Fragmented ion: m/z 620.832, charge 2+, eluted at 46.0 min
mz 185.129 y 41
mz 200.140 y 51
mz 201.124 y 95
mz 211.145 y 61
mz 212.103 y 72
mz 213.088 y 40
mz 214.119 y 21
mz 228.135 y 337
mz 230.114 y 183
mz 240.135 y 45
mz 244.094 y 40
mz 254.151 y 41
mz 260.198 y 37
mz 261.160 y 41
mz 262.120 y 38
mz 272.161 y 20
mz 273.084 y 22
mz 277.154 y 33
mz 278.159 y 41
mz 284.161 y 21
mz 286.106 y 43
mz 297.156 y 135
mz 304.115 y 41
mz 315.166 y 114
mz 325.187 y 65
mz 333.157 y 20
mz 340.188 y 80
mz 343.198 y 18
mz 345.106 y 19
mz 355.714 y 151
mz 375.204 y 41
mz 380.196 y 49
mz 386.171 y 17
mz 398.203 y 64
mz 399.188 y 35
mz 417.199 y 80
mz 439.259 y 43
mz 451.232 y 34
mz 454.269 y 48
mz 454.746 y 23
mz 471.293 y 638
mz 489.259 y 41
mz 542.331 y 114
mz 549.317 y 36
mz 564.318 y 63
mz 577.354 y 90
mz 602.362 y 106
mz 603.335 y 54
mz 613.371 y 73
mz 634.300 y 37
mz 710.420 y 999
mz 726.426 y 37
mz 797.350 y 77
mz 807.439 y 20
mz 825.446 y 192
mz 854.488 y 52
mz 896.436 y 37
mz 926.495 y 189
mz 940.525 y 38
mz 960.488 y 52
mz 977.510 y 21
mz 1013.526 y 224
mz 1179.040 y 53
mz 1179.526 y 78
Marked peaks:
y2 +LK: 260.198
y4 +PN: 471.293
y5 +A: 542.331
y6 +A: 613.371
y7 +P: 710.420
y7++: 355.714
y8 +D: 825.446
y9 +T: 926.495
y10 +S: 1013.526
b2 +(carb)-AL: 228.135
b3 +S: 315.166
y4-NH3: 454.269
y8-H2O: 807.439
y9-H2O++: 454.746
b3-H2O: 297.156
b4-H2O: 398.203
a2: 200.140
int(LS): 201.124
int(PN): 212.103
int(DP): 213.088
int(PAA): 240.135
int(STD-H2O): 286.106
int(STD): 304.115
int(PNL): 325.187
int(LSTD): 417.199
int(PAAPN): 451.232
int(PAAPNL): 564.318
ID: (carb)-ALSTDPAAPNLK - high, 99%
Modified residues: carbamylation on the N-terminus
Molecular formula: C53H89N15O19
Protein: Talin-1 (TLN1, Q9Y490)
Order not shown by the fragments: A1-L2, P9-N10, L11-K12

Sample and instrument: The sample was sourced from Homo sapiens. Sample conditions: run type: fraction series; material: cell lysate tryptic digest; method: 2D SCX-RP UHPLC-MS/MS, short gradients; fraction: SCX flow-through. The proteins had been digested by trypsin. The spectra were recorded with HCD fragmentation.